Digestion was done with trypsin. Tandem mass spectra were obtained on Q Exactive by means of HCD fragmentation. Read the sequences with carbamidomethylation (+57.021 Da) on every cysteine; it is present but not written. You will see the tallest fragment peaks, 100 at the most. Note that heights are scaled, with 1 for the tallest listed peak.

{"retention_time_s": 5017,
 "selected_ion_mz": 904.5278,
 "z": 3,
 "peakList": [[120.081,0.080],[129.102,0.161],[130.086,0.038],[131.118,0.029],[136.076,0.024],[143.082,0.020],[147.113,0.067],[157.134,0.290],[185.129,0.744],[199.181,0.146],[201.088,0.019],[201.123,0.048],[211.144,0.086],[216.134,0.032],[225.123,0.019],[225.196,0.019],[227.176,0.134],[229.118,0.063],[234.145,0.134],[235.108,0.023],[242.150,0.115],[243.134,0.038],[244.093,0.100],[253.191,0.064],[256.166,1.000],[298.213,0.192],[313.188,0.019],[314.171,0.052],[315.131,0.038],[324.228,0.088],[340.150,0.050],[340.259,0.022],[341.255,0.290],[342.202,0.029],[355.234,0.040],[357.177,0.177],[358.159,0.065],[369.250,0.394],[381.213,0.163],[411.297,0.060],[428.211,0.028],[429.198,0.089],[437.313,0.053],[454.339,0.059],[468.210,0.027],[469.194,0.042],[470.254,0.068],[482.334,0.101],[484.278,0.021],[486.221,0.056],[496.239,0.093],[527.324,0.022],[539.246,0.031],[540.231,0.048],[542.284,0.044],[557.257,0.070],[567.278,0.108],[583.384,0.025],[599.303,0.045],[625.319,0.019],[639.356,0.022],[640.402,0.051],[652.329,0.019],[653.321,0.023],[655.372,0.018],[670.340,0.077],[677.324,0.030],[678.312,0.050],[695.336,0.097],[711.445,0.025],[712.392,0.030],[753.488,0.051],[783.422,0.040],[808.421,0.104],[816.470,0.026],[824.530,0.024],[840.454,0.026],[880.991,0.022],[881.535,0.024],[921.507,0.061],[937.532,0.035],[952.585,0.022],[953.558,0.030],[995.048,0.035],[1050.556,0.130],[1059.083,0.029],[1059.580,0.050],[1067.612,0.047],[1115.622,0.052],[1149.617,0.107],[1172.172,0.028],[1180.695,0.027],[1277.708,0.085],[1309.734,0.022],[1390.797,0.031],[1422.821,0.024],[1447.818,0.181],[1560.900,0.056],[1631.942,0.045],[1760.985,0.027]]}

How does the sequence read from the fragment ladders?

The precursor ion (m/z 904.5278, charge 3+) has a neutral mass of 2710.562 Da.

The y ladder begins at 19.018 (water plus a proton) and is read from the C-terminus:
y1 147.113: +128.095 = K
y2 234.145: +87.032 = S
y3 381.213: +147.068 = F
y4 496.239: +115.026 = D
y5 567.278: +71.039 = A
y6 695.336: +128.058 = Q
y7 808.421: +113.085 = L/I
y8 921.507: +113.086 = L/I
y9 1050.556: +129.049 = E
y10 1149.617: +99.061 = V
y11 1277.708: +128.091 = K
y12 1390.797: +113.089 = L/I
y13 1447.818: +57.021 = G
y14 1560.900: +113.082 = L/I
y15 1631.942: +71.042 = A
y16 1760.985: +129.043 = E
Interval from the last y ion to the full peptide (MH+): 950.58 = a gap, left open

Reading from the N-terminal end, the b series starts at a proton (1.007):
b2 185.129: +184.122 = a gap that fits A + L/I (order open)
b3 256.166: +71.037 = A
b4 369.250: +113.084 = L/I
b5 482.334: +113.084 = L/I

Across the two ladders, b 482.334 to the complement of y 1760.985: 469.26 = a gap, left open

Sequence with mass gaps: [184.122]ALL[469.26]EALGLKVELLQADFSK. Mass does not tell L from I, so L stands for either.

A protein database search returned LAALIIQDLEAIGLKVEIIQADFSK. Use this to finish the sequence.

The gap of 184.122 is LA, calculated 184.121.
The gap of 469.26 is IQDL, calculated 469.254.
Its calculated mass is 2710.552 Da, and the precursor gives 2710.562.

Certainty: 99%
Matched peaks:
imm. F: 120.08
y1-H2O: 129.10
y1-NH3: 130.09
internal-AA: 143.08
y1: 147.11
a2: 157.13
b2: 185.13
internal-LI-CO: 199.18
internal-EA: 201.09
internal-DL-CO: 201.12
y2-H2O: 216.13
internal-LE-H2O: 225.12
internal-LI: 227.18
internal-DL: 229.12
y2: 234.15
internal-FS: 235.11
internal-IQ: 242.15
internal-LE: 243.13
internal-QD: 244.09
b3: 256.17
internal-ALI: 298.21
internal-IQA: 313.19
internal-LEA: 314.17
internal-QAD: 315.13
internal-DLE-H2O: 340.15
internal-LII: 340.26
a4: 341.26
internal-VEI: 342.20
internal-IIQ: 355.23
internal-IQD: 357.18
internal-DLE: 358.16
b4: 369.25
y3: 381.21
internal-ALII: 411.30
internal-IQAD: 428.21
internal-DLEA: 429.20
a5: 454.34
b5: 482.33
internal-EIIQ: 484.28
internal-QDLE: 486.22
y4: 496.24
y5: 567.28
y11 2+: 639.36
y6-H2O: 677.32
y6-NH3: 678.31
y6: 695.34
y7: 808.42
y15 2+: 816.47
y16 2+: 880.99
y8: 921.51
y17 2+: 937.53
b18 2+: 952.59
y18 2+: 995.05
y9: 1050.56
y19 2+: 1059.08
y19 2+ M+1: 1059.58
y20 2+: 1115.62
y10: 1149.62
y21 2+: 1172.17
y11: 1277.71
y12: 1390.80
y13: 1447.82
y14: 1560.90
y15: 1631.94
y16: 1760.99